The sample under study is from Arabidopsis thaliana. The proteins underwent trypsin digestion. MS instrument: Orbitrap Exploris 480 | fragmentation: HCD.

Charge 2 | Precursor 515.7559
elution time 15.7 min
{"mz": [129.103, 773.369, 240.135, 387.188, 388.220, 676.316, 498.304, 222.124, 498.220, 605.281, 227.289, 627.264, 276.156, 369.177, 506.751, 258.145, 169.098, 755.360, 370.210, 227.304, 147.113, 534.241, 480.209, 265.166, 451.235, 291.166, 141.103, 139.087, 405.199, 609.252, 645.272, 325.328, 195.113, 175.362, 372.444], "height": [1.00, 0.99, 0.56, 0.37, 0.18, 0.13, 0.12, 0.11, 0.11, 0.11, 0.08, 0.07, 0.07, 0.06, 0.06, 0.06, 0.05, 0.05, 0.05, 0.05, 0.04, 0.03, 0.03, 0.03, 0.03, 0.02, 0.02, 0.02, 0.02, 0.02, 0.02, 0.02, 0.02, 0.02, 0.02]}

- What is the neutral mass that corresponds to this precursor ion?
  From (m/z − 1.00728) × 2 we get 1029.497 Da.

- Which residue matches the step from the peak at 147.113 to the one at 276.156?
  The match is glutamate (E): gap 129.043, residue mass 129.043.

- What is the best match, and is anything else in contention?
  EKPAAEEEK, very high, 99%

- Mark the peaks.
  y1-H2O+ = 129.10, internal PA-CO = 141.10, y1+ = 147.11, internal PA = 169.10, b2-H2O+ = 240.14, b2+ = 258.15, y2+ = 276.16, b7-H2O++ = 369.18, y7++ = 387.19, y3+ = 405.20, y8++ = 451.24, internal PAAEE = 498.22, precursor-H2O++ = 506.75, y4+ = 534.24, y5+ = 605.28, internal PAAEEE = 627.26, y6+ = 676.32, b7+ = 755.36, y7+ = 773.37

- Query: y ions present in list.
  y1, y2, y3, y4, y5, y6, y7 and y8.

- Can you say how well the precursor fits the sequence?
  theoretical_mz=515.7562; error=-0.6 ppm.

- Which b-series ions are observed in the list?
  b2 and b7.

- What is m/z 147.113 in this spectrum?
  m/z 147.113 is identified as y1+, representing the last residue (K), charge 1+.